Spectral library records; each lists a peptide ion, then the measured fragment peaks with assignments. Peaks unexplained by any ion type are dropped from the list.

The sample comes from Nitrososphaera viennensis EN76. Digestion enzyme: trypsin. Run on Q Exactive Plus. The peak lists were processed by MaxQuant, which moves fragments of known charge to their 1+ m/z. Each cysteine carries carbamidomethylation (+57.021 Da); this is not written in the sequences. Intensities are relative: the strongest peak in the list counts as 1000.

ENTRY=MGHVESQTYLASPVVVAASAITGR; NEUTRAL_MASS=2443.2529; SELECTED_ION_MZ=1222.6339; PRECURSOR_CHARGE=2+
175.120; 25 y1
209.140; 37 internal HV-CO
232.141; 17 y2
237.135; 43 internal HV
298.132; 22 a3
326.128; 697 b3
333.188; 140 y3
366.175; 23 internal HVE
397.201; 182 a4
425.196; 453 b4
446.272; 51 y4
517.308; 36 y5
526.244; 47 a5
554.238; 427 b5
604.342; 117 y6
623.260; 38 b6-H2O
641.273; 120 b6
675.382; 78 y7
741.338; 19 a7
746.414; 249 y8
751.320; 128 b7-H2O
769.331; 203 b7
845.490; 177 y9
852.368; 116 b8-H2O
870.378; 215 b8
944.557; 97 y10
1005.442; 35 a9
1015.433; 209 b9-H2O
1033.436; 270 b9
1140.673; 917 y12
1146.526; 418 b10
1199.557; 37 b11-H2O
1217.565; 387 b11
1227.706; 1000 y13
1286.595; 76 b12-H2O
1298.742; 884 y14
1304.599; 297 b12
1411.829; 652 y15
1574.893; 448 y16
1675.941; 533 y17
1804.006; 310 y18
1891.035; 324 y19
2020.073; 582 y20
2119.123; 134 y21
2444.271; 648 precursor
$$$$
How sure: 99%

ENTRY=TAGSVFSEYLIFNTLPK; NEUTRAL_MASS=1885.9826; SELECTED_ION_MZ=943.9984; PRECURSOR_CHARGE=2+
145.061; 36 internal GS
145.097; 308 a2
147.113; 125 y1
173.092; 447 b2
187.108; 51 internal SV
212.103; 37 b3-H2O
216.097; 27 internal NT
219.149; 31 internal VF-CO
226.119; 230 internal GSV-H2O
226.155; 84 y2-H2O
227.139; 31 y2-NH3
230.113; 229 b3
244.130; 42 internal GSV
244.166; 829 y2
247.145; 28 internal VF
289.152; 41 a4
299.135; 594 b4-H2O
317.146; 370 b4
345.155; 38 internal FNT-H2O
357.249; 134 y3
363.167; 106 internal FNT
380.147; 52 internal SEY
388.221; 156 a5
398.203; 459 b5-H2O
416.214; 220 b5
458.297; 97 y4
476.250; 46 internal IFNT
493.231; 35 internal SEYL
545.272; 103 b6-H2O
563.281; 31 b6
572.340; 248 y5
702.385; 28 y6-NH3
719.408; 544 y6
832.496; 380 y7
1037.489; 31 b10-H2O
1108.639; 467 y9
1237.682; 208 y10
1324.718; 822 y11
1471.782; 1000 y12
1570.861; 100 y13
$$$$
How sure: 99%

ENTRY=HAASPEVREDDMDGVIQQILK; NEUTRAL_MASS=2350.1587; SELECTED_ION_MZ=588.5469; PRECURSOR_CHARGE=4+
181.108; 161 a2
209.103; 587 b2
214.155; 29 internal IQ-CO
242.150; 166 internal IQ
242.187; 16 y2-H2O
257.124; 77 internal QQ
260.197; 191 y2
262.130; 89 b3-H2O
272.124; 77 internal DGV
280.140; 102 b3
349.161; 64 b4-H2O
367.172; 147 b4
370.208; 218 internal IQQ
373.280; 107 y3
484.309; 73 y4-NH3
501.339; 145 y4
593.268; 79 b6
612.371; 214 y5-NH3
629.398; 475 y5
725.460; 16 y6-NH3
742.482; 1000 y6
898.571; 34 y8
1207.535; 509 b11
1338.575; 227 b12
1510.624; 817 b14
1609.695; 217 b15
$$$$
How sure: 99%